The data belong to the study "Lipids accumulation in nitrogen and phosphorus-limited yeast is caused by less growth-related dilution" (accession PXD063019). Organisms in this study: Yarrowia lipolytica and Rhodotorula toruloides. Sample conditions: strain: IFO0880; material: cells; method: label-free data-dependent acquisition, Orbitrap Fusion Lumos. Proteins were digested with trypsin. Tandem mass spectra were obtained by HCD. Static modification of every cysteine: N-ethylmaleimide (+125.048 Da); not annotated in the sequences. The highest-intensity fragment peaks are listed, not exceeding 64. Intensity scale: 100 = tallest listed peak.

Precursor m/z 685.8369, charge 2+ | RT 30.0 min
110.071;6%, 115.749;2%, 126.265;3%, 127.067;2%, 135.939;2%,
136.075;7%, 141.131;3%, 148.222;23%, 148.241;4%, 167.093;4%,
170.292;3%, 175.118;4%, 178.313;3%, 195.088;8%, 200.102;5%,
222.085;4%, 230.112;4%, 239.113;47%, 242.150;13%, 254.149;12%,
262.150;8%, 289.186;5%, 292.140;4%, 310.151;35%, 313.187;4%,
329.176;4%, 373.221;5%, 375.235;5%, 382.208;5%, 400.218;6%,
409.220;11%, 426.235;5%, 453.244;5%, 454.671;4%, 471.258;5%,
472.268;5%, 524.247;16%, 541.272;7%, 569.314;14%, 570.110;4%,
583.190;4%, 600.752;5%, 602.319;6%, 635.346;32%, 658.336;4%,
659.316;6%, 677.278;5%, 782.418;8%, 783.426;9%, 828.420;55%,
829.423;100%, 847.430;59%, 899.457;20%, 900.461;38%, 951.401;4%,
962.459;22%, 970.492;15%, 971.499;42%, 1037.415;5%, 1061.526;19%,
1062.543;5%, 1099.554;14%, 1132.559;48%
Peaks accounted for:
175.118,y1 +R
375.235,y3 +VT
635.346,y5 +YP
847.430,y7 +PD
962.459,y8 +D
1061.526,y9 +V
1132.559,y10 +A
239.113,b2 +TH
310.151,b3 +A
409.220,b4 +V
524.247,b5 +D
829.423,y7-H2O
292.140,b3-H2O
110.071,imm H
136.075,imm Y
Sequence: THAVDPDYPVTR (0.99)
Error: -2.5 ppm
Share of listed intensity explained: 49%
Neutral mass: 1369.659 Da